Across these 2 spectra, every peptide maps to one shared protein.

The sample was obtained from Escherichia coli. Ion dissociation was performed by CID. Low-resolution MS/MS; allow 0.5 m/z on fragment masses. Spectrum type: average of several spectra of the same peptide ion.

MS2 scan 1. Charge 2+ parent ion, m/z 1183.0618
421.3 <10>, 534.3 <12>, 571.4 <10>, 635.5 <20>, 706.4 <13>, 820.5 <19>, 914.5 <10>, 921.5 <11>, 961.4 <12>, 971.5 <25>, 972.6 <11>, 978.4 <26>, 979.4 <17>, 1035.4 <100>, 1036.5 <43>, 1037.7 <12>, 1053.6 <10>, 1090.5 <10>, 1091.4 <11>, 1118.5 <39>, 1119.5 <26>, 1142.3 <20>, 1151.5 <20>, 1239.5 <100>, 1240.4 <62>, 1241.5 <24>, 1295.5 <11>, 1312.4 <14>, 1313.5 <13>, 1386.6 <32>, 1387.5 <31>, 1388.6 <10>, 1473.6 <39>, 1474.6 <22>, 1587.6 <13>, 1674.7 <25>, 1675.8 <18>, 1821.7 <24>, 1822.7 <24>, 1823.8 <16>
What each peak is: 421.3 (y3 +VM(+15.99)R) | 534.3 (y4 +L) | 706.4 (y6 +AT) | 820.5 (y7 +N) | 921.5 (y8 +T) | 978.4 (y9 +G) | 1035.4 (y10 +G) | 1239.5 (y12 +GF) | 1386.6 (y13 +F) | 1473.6 (y14 +S) | 1587.6 (y15 +N) | 1674.7 (y16 +S) | 1821.7 (y17 +M(+15.99)) | 1118.5 (y21^2) | 1312.4 (b12-H2O) | 961.4 (y9-NH3 or b9-H2O) | 1036.5 (y10 isotope) | 1240.4 (y12 isotope) | 1474.6 (y14 isotope) | 1675.8 (y16 isotope) | 1822.7 (y17 isotope)
ID: ELTTVM(+15.99)SNSFGFGGTNATLVM(+15.99)R [99%]

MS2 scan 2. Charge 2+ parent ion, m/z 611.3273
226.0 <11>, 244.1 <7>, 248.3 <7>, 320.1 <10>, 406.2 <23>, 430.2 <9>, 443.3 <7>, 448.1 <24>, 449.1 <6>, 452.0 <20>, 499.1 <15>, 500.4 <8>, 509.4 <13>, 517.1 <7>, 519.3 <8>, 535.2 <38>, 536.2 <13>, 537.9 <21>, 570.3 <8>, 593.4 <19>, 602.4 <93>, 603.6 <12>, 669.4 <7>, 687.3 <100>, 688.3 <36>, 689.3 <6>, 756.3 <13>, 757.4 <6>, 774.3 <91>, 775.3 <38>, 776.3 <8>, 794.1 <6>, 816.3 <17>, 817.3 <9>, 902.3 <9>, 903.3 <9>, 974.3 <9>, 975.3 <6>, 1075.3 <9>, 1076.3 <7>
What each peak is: 406.2 (y4) | 519.3 (y5 +I) | 687.3 (y7 +PA) | 774.3 (y8 +S) | 902.3 (y9 +K) | 509.4 (y10^2 +D) | 537.9 (y11^2 +G) | 320.1 (b3 +FGD) | 448.1 (b4 +K) | 535.2 (b5 +S) | 816.3 (b8 +PAI) | 974.3 (b10 +SA) | 1075.3 (b11 +T) | 669.4 (y7-H2O) | 756.3 (y8-H2O) | 500.4 (y10-H2O^2) | 430.2 (b4-H2O) | 517.1 (b5-H2O) | 452.0 (y9^2 or b9^2) | 602.4 (p-H2O^2) | 449.1 (b4 isotope) | 536.2 (b5 isotope) | 688.3 (y7 isotope) | 775.3 (y8 isotope) | 817.3 (b8 isotope) | 975.3 (b10 isotope) | 1076.3 (b11 isotope)
ID: FGDKSPAISATK [99%]

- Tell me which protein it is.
  3-oxoacyl-[acyl-carrier-protein] synthase 1 (fabB, P0A953).

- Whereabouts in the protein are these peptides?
  FGDKSPAISATK (317-328), ELTTVMSNSFGFGGTNATLVMR (381-402).

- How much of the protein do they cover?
  They account for 34 of the protein's 406 residues (8%).